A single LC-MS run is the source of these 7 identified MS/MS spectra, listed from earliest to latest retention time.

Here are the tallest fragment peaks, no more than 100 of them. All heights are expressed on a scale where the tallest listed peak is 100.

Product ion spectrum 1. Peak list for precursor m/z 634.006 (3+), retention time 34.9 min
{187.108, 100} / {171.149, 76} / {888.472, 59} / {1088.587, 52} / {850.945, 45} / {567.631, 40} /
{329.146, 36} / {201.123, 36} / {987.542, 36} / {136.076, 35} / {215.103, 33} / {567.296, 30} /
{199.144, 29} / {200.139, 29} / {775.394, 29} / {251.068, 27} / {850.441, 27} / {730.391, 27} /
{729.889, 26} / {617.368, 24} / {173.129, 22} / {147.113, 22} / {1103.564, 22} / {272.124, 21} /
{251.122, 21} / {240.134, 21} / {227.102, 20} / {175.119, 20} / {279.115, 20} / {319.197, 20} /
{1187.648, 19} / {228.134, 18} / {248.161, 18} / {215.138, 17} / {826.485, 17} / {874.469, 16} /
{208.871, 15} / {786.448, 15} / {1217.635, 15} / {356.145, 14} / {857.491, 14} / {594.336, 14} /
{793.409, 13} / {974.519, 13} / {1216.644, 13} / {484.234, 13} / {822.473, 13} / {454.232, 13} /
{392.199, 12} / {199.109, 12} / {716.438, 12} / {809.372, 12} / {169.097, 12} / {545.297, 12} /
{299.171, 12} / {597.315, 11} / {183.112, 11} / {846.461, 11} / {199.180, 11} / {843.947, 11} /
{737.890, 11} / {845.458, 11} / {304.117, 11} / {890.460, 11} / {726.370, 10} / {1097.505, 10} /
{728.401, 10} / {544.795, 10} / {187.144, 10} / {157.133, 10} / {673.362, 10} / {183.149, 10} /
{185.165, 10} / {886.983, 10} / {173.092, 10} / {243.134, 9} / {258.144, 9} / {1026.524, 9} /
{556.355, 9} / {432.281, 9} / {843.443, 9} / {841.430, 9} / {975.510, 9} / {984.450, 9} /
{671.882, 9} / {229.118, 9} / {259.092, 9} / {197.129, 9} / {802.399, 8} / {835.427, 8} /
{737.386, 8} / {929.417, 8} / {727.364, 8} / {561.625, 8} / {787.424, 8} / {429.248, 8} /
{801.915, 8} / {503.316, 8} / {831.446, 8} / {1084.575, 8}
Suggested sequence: DVNLGDVVTVGQCRPLSK
Confidence: high
Fragment annotation: 147.113 -> y1 | 187.108 -> a2 | 215.103 -> b2 | 240.134 -> int. TVG-H2O | 258.144 -> int. TVG | 272.124 -> int. GDV | 329.146 -> b3 | 544.795 -> y10^2+ | 545.297 -> y10^2+ isotope | 594.336 -> y11^2+ | 729.889 -> y14^2+ | 730.391 -> y14^2+ isotope | 831.446 -> y7 | 843.443 -> y16^2+ | 843.947 -> y16^2+ isotope | 888.472 -> y8 | 987.542 -> y9 | 1088.587 -> y10 | 1187.648 -> y11

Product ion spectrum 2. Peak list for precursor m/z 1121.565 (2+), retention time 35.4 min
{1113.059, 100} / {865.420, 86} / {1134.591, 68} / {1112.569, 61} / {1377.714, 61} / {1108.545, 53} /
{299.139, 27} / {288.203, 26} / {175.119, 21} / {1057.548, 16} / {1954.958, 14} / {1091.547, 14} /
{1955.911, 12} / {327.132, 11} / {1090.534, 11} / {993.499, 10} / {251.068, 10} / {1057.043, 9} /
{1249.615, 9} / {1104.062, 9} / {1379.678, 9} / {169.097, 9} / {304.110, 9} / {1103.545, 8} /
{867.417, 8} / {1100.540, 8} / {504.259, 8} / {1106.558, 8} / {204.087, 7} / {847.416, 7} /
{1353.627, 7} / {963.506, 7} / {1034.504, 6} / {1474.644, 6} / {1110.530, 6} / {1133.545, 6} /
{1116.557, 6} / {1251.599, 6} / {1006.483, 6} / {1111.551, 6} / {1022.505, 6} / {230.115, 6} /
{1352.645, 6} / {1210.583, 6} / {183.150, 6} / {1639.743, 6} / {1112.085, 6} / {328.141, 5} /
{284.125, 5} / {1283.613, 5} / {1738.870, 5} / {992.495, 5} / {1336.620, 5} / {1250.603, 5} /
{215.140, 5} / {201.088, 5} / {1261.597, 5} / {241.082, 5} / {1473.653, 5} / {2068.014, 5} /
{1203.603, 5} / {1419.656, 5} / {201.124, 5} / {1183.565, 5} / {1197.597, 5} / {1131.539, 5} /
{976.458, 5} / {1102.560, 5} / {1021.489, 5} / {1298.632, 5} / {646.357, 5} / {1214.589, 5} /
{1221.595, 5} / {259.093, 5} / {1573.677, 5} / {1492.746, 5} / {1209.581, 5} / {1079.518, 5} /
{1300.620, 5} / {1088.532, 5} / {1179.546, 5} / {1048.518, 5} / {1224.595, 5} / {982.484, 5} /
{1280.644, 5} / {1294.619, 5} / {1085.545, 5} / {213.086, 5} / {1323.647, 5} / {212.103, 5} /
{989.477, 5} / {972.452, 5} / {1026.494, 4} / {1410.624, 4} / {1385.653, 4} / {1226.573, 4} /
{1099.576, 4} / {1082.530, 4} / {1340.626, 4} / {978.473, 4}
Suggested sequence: EAFRVFDKDGNGFISAAELR
Confidence: very high
Mods: none; Calculated mass: 2241.1178 Da
Fragment annotation: 175.119 -> y1 | 201.088 -> b2 | 201.124 -> int. IS | 212.103 -> int. SAA-H2O | 230.115 -> int. SAA | 288.203 -> y2 | 504.259 -> b4 | 646.357 -> y6 | 847.416 -> b7-H2O | 865.420 -> b7 | 993.499 -> b8 | 1034.504 -> b19^2+ | 1048.518 -> y19-NH3^2+ | 1057.043 -> y19^2+ | 1057.548 -> y19^2+ isotope | 1090.534 -> b9-H2O | 1108.545 -> b9 | 1112.569 -> precursor-H2O^2+ | 1113.059 -> precursor-NH3^2+ | 1134.591 -> y11 | 1249.615 -> y12 | 1261.597 -> b11-H2O | 1336.620 -> b12 | 1377.714 -> y13 | 1492.746 -> y14 | 1738.870 -> y16 | 1954.958 -> b18 | 2068.014 -> b19

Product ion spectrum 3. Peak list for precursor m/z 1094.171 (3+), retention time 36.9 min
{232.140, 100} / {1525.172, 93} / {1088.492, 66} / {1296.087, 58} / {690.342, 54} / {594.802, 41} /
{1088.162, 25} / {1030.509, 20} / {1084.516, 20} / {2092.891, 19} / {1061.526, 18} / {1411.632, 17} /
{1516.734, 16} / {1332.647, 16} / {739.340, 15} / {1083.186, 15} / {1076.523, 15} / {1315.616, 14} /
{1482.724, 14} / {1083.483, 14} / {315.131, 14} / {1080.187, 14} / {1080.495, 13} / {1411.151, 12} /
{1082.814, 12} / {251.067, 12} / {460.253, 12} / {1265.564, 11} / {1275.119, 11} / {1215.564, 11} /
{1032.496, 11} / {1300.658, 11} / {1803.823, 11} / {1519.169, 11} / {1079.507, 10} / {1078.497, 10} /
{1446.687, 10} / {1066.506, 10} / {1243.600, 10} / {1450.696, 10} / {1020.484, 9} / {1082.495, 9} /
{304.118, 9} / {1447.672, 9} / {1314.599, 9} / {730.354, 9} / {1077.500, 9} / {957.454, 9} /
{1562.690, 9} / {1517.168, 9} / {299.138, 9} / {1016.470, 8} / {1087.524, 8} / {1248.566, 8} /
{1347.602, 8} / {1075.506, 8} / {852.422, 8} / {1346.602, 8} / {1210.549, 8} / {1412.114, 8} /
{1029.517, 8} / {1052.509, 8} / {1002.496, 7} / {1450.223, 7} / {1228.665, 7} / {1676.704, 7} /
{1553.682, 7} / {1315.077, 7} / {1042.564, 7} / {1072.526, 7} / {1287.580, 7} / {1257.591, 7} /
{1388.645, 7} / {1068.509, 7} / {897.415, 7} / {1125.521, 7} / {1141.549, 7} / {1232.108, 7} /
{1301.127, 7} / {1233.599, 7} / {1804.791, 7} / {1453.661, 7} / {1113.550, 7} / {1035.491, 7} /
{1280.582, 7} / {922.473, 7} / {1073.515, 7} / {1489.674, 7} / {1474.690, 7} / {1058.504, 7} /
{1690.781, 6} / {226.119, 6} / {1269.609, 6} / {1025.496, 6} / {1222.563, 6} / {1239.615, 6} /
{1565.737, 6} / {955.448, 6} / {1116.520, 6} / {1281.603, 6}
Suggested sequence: SRGFGFVTFNNSSSVSEACDRLNDTELDGR
Confidence: high
Fragment annotation: 232.140 -> y2 | 460.253 -> y4 | 594.802 -> y10^2+ | 690.342 -> y6 | 739.340 -> y13^2+ | 852.422 -> b8 | 1032.496 -> y9 | 1088.162 -> precursor-H2O^3+ | 1088.492 -> precursor-NH3^3+ | 1113.550 -> b10 | 1210.549 -> b11-NH3 | 1265.564 -> y23^2+ | 1287.580 -> b24-NH3^2+ | 1296.087 -> b24^2+ | 1314.599 -> b12 | 1315.077 -> y24^2+ | 1346.602 -> b25^2+ | 1388.645 -> y25^2+ | 1411.151 -> b26^2+ | 1519.169 -> y28^2+ | 1525.172 -> b28^2+ | 1553.682 -> b29^2+ | 1676.704 -> y15-NH3 | 1803.823 -> b17 | 2092.891 -> b20

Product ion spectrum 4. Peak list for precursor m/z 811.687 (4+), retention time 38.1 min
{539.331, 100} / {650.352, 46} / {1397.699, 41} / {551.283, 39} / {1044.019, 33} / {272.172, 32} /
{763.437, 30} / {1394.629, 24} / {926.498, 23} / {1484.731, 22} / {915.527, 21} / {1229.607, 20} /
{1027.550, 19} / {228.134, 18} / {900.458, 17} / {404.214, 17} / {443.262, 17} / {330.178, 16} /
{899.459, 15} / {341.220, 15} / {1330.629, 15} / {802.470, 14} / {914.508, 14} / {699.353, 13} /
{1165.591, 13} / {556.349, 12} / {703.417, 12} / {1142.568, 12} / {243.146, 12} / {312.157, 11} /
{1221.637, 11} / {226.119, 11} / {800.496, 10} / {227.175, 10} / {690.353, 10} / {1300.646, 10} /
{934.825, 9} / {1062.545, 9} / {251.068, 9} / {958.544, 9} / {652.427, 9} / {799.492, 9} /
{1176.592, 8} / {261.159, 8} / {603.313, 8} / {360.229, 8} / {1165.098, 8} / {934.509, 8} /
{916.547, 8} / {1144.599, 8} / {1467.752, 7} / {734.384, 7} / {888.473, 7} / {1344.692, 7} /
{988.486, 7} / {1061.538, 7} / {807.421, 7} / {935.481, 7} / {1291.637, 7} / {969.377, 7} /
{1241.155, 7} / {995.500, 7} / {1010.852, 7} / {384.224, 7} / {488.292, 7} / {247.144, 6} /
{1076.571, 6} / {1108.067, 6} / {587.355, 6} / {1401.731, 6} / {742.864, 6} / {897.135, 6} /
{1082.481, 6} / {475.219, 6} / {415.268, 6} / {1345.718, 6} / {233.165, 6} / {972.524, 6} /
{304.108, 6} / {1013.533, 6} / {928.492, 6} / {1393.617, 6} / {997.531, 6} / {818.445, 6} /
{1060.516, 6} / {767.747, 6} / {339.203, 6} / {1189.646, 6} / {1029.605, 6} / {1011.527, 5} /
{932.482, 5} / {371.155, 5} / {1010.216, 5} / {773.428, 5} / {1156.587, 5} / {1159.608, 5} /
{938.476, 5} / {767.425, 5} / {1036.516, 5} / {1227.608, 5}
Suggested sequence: SKNILFVINKPDVYKSPASDTYIVFGEAK
Confidence: very high
Mods: none; Calculated mass: 3242.7227 Da
Fragment annotation: 227.175 -> int. IL | 228.134 -> int. NI | 233.165 -> int. LF-CO | 243.146 -> int. KN | 247.144 -> int. FV | 261.159 -> int. LF | 312.157 -> int. PDV | 330.178 -> b3 | 341.220 -> int. NIL | 360.229 -> int. LFV | 371.155 -> int. PASD | 384.224 -> int. KSPA | 404.214 -> y4 | 415.268 -> a4 | 443.262 -> b4 | 475.219 -> int. PDVY | 551.283 -> y5 | 556.349 -> b5 | 603.313 -> int. PDVYK | 650.352 -> y6 | 690.353 -> y13-H2O^2+ | 699.353 -> y13^2+ | 703.417 -> b6 | 742.864 -> y14^2+ | 763.437 -> y7 | 773.428 -> b21^3+ | 802.470 -> b7 | 807.421 -> precursor-NH3^4+ | 915.527 -> b16-NH3^2+ | 926.498 -> y8 | 934.509 -> y25^3+ | 995.500 -> y18^2+ | 1010.216 -> y27^3+ | 1027.550 -> y9 | 1029.605 -> b9 | 1044.019 -> y19^2+ | 1108.067 -> y20^2+ | 1142.568 -> y10 | 1156.587 -> y21-NH3^2+ | 1159.608 -> b21^2+ | 1165.098 -> y21^2+ | 1165.591 -> y21^2+ isotope | 1221.637 -> y22^2+ | 1229.607 -> y11 | 1241.155 -> b22^2+ | 1300.646 -> y12 | 1344.692 -> y24^2+ | 1397.699 -> y13 | 1484.731 -> y14

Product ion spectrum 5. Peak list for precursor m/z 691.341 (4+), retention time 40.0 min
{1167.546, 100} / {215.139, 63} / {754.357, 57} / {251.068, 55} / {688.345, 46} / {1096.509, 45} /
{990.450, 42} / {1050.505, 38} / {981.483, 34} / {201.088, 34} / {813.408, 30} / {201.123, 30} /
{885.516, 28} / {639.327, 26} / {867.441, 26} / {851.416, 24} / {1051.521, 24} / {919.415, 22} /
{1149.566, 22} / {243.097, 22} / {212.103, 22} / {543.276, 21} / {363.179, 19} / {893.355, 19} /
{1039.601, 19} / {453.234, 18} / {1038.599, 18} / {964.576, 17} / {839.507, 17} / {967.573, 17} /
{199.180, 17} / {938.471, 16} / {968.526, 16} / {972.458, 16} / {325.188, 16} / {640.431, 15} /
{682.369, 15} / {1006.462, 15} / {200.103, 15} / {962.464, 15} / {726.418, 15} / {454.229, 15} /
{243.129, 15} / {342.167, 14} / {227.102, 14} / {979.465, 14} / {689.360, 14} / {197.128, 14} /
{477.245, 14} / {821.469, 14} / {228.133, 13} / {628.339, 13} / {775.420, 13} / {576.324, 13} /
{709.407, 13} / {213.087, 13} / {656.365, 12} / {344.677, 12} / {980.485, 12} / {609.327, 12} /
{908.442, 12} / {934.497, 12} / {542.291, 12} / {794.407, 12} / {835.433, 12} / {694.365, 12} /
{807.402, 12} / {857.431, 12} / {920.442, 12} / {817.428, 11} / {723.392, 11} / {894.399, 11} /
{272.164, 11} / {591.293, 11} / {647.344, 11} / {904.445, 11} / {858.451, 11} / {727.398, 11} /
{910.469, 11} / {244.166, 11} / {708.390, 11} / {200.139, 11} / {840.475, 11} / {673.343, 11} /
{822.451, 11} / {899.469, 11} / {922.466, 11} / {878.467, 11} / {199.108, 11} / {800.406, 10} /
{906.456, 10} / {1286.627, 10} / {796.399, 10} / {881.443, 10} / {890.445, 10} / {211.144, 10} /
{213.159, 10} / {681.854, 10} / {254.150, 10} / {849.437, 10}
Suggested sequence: KLEDFGDGGAFPEIHVAQYPLDMGR
Confidence: high
Mods: none; Calculated mass: 2761.3170 Da
Fragment annotation: 344.677 -> y6^2+ | 363.179 -> y3 | 591.293 -> y5 | 688.345 -> y6 | 813.408 -> y14^2+ | 851.416 -> y7 | 919.415 -> b9 | 922.466 -> y16^2+ | 962.464 -> a10 | 972.458 -> b10-H2O | 979.465 -> y8 | 990.450 -> b10 | 1050.505 -> y9 | 1149.566 -> y10 | 1286.627 -> y11

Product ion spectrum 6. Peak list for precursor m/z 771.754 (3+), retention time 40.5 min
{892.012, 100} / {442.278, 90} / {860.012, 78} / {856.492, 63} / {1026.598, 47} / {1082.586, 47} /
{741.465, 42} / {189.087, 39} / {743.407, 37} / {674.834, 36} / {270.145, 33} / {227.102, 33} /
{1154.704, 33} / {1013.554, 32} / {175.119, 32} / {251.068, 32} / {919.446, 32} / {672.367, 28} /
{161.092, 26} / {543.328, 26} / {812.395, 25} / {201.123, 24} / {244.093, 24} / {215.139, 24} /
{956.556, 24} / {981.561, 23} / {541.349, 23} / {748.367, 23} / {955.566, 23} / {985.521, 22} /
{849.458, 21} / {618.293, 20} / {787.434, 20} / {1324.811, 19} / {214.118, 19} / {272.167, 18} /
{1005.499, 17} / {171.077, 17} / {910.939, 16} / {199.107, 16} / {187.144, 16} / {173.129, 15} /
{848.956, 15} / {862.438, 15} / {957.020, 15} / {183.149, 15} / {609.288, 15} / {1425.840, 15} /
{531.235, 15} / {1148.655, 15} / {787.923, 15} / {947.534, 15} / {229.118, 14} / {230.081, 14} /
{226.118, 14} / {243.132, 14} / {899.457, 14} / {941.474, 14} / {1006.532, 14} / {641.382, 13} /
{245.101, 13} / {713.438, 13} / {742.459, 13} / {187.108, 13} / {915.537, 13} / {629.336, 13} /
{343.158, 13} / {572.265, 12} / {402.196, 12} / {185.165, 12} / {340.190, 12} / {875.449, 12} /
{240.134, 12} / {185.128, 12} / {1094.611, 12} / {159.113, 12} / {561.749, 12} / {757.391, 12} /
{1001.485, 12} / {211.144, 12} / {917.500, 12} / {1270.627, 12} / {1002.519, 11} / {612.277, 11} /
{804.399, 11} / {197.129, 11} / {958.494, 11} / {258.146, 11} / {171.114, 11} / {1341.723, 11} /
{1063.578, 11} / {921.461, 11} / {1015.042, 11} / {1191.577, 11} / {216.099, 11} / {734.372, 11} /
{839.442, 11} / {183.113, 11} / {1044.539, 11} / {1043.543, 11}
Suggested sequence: TSVNEPM[Oxidation]LTGIKAVDSLVPIGR
Confidence: very high
Mods: oxidation on M7; Calculated mass: 2312.2410 Da
Fragment annotation: 161.092 -> a2 | 171.077 -> b2-H2O | 175.119 -> y1 | 189.087 -> b2 | 270.145 -> b3-H2O | 402.196 -> b4 | 442.278 -> y4 | 531.235 -> b5 | 541.349 -> y5 | 629.336 -> int. PM[Oxidation]LTGI | 713.438 -> y14^2+ | 741.465 -> y7 | 856.492 -> y8 | 860.012 -> y17-CH4SO^2+ | 892.012 -> y17^2+ | 947.534 -> y18-H2O^2+ | 955.566 -> y9 | 981.561 -> y19-CH4SO^2+ | 1013.554 -> y19^2+ | 1026.598 -> y10 | 1154.704 -> y11 | 1270.627 -> b12-NH3 | 1324.811 -> y13 | 1425.840 -> y14

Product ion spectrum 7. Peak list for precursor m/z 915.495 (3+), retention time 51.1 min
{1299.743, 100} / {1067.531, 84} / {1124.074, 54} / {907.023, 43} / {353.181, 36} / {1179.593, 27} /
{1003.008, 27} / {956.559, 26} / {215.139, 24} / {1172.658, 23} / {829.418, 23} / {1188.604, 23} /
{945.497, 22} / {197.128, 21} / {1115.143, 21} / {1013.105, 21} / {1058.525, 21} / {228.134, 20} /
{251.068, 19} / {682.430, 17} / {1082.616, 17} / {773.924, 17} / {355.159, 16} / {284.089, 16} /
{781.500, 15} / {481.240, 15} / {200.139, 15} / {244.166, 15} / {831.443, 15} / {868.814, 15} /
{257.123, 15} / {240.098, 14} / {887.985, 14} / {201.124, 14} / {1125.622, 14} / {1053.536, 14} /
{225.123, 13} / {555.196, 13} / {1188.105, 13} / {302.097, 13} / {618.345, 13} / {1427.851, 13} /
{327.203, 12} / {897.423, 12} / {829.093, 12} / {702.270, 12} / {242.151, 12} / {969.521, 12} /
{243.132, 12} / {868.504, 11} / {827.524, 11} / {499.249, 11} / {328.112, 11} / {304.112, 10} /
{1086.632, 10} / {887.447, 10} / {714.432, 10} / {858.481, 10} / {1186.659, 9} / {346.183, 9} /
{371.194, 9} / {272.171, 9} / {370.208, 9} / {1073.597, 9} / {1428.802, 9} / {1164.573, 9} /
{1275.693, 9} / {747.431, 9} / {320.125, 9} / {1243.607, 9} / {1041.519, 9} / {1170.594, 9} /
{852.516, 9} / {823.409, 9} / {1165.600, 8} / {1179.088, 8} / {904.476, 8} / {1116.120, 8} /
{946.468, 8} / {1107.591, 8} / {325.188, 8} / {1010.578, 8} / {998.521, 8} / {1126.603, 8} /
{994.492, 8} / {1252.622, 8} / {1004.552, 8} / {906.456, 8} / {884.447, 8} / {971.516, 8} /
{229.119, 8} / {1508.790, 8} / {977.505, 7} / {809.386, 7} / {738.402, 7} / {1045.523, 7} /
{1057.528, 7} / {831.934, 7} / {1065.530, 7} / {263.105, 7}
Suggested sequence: EGDVDGFLVGGASLKPEFVQIINARL
Confidence: high
Mods: none; Calculated mass: 2743.4545 Da
Fragment annotation: 284.089 -> b3-H2O | 302.097 -> b3 | 320.125 -> int. DGF | 327.203 -> int. LVGG | 682.430 -> y6-NH3 | 702.270 -> b7-H2O | 714.432 -> y12^2+ | 827.524 -> y7 | 907.023 -> y17^2+ | 956.559 -> y18^2+ | 1013.105 -> y19^2+ | 1086.632 -> y20^2+ | 1115.143 -> y21^2+ | 1172.658 -> y22^2+ | 1299.743 -> y11 | 1427.851 -> y12

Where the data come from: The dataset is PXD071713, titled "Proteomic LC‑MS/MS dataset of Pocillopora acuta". The sample was sourced from Pocillopora acuta. The study asks which coral proteins change at the onset of metamorphosis, from swimming planula to the metamorphosis-committed settler (stage 4). Pools of larvae from distinct brooding Pocillopora acuta parent colonies were sampled at both stages to consider maternal carry-over effects. Experimental condition: material: whole larvae (pool of 10); time: planula larva. The peptides result from digestion with trypsin. These are HCD spectra acquired on Q Exactive HF.